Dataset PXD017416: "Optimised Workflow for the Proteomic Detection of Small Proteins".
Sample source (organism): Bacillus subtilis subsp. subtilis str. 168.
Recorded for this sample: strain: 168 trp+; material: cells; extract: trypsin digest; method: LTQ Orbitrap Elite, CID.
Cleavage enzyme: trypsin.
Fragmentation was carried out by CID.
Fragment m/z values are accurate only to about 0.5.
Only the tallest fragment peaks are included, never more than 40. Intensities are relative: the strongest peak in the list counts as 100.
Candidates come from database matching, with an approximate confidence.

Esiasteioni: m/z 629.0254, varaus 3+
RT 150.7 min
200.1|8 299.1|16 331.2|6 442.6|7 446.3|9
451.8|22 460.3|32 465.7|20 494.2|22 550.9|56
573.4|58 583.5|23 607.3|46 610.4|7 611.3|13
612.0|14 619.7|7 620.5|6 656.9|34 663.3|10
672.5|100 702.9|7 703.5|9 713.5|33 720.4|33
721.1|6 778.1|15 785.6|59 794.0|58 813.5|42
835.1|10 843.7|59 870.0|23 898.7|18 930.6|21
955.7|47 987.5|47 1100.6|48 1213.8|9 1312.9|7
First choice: [Carbamidomethyl]-AAVFGC[Carbamidomethyl]GPIGLLVIEALK
Match confidence: moderate
Marked peaks:
200.1|8 [b2] 299.1|16 [b3] 331.2|6 [y3] 442.6|7 [?] 446.3|9 [b4]
451.8|22 [?] 460.3|32 [y4] 465.7|20 [b9(2+)] 494.2|22 [b10(2+)] 550.9|56 [b11(2+)]
573.4|58 [y5] 583.5|23 [y11(2+)] 607.3|46 [b12(2+)] 610.4|7 [?] 611.3|13 [?]
612.0|14 [y12(2+)] 619.7|7 [?] 620.5|6 [?] 656.9|34 [b13(2+)] 663.3|10 [b6]
672.5|100 [y6] 702.9|7 [?] 703.5|9 [?] 713.5|33 [b14(2+)] 720.4|33 [b7]
721.1|6 [?] 778.1|15 [b15(2+)] 785.6|59 [y7] 794.0|58 [y15(2+)] 813.5|42 [b16(2+)]
835.1|10 [?] 843.7|59 [y16(2+)] 870.0|23 [b17(2+)] 898.7|18 [y8] 930.6|21 [b9]
955.7|47 [y9] 987.5|47 [b10] 1100.6|48 [b11] 1213.8|9 [b12] 1312.9|7 [b13]